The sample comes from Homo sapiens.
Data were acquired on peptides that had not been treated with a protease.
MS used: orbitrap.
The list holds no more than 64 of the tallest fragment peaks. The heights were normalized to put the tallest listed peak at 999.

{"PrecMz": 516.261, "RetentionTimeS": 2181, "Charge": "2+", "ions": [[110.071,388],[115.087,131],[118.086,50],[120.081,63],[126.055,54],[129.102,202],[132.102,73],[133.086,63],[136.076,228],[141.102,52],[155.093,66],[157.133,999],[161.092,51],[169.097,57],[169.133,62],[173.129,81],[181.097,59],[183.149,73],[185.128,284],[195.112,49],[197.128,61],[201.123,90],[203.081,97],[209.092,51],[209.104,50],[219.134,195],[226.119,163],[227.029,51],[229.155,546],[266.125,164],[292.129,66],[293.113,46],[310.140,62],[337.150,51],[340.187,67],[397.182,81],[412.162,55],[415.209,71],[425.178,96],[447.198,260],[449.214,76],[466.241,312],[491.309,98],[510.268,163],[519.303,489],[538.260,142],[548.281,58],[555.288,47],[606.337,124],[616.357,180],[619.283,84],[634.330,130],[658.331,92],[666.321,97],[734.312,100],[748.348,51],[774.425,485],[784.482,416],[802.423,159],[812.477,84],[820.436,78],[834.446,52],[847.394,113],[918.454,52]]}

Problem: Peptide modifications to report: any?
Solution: No, none.

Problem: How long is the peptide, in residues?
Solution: 9 amino acid residues.

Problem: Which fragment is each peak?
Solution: y2 (310.140), y3 (447.198), y5 (619.283), y6 (734.312), y7 (847.394), b2 (185.128), y2-18 (292.129), y2-17 (293.113), a2 (157.133), int. DTAH (425.178), H immonium (110.071), Y immonium (136.076)

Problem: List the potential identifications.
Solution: AILDTAHQY, 99%

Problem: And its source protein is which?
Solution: Glycoprotein endo-alpha-1,2-mannosidase-like protein (MANEAL, Q5VSG8), residues 209 to 217.

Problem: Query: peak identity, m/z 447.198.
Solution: m/z 447.198 is identified as y3, representing the last 3 residues (HQY), charge 1+.

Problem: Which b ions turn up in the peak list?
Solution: b2.